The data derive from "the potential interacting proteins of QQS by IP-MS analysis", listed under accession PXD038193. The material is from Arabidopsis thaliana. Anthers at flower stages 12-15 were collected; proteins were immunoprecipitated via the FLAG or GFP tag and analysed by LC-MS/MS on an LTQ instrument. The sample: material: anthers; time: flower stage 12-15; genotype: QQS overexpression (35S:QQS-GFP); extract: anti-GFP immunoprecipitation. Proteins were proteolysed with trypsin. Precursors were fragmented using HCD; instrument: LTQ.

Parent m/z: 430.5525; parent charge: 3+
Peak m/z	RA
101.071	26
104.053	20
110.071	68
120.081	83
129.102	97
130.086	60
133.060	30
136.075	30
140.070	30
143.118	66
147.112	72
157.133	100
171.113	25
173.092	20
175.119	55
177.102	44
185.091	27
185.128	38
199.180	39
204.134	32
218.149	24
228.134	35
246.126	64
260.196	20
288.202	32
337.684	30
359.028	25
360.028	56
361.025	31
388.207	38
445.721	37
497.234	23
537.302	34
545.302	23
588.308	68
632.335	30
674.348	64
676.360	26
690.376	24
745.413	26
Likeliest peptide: QTAVDTHFATAK
Estimated confidence: 99%
PTMs: none
Chemical formula: C56H88N16O19
Calculated monoisotopic mass: 1288.6412 Da
Share of listed intensity explained: 35%
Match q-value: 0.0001
Observed mass: 1288.636 Da
Stretches of unproven order: Q1-V4, F8-T10
Peak labels:
147.112,y1
218.149,y2
537.302,y5
337.684,y6²⁺
388.207,y7²⁺
445.721,y8²⁺
129.102,y1-H2O
130.086,y1-NH3
497.234,b5-H2O
101.071,a1
110.071,immonium H
120.081,immonium F